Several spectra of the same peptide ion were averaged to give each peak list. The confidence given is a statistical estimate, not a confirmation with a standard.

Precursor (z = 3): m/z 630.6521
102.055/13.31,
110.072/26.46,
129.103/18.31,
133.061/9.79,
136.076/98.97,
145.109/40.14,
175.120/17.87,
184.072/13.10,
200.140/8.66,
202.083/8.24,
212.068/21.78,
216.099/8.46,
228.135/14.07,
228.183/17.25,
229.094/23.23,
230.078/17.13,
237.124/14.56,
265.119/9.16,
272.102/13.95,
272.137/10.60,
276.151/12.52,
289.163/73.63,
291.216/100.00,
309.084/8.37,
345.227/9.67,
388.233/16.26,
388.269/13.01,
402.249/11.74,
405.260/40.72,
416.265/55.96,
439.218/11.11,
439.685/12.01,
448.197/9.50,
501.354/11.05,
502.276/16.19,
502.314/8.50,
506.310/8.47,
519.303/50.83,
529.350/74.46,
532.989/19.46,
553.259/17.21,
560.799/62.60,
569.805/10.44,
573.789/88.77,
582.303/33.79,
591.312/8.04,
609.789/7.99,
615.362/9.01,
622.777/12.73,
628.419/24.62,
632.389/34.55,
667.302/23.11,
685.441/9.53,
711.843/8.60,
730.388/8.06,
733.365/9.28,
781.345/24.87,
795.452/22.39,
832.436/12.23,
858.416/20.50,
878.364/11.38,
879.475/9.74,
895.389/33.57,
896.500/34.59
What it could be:
#1 (itraq4)-MYNNNNVTYLNNK(itraq4) - 99%
Formula: C76[13C]6H128N22[15N]2O25S
Intensity explained: 40%
Bond coverage: 12 of 12
Identified fragments: [(291.216, "y1"), (136.076, "imm. Y"), (519.303, "y3"), (405.260, "y2"), (145.109, "tag ion"), (896.500, "y6"), (632.389, "y4"), (895.389, "b6"), (781.345, "b5"), (667.302, "b4"), (795.452, "y5"), (553.259, "b3"), (388.233, "y2-NH3"), (502.276, "y3-NH3"), (276.151, "b1"), (878.364, "b6-NH3"), (439.218, "b2"), (879.475, "y6-NH3"), (615.362, "y4-NH3")]

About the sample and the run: The sample was obtained from Plasmodium falciparum. How were the ions fragmented? By HCD.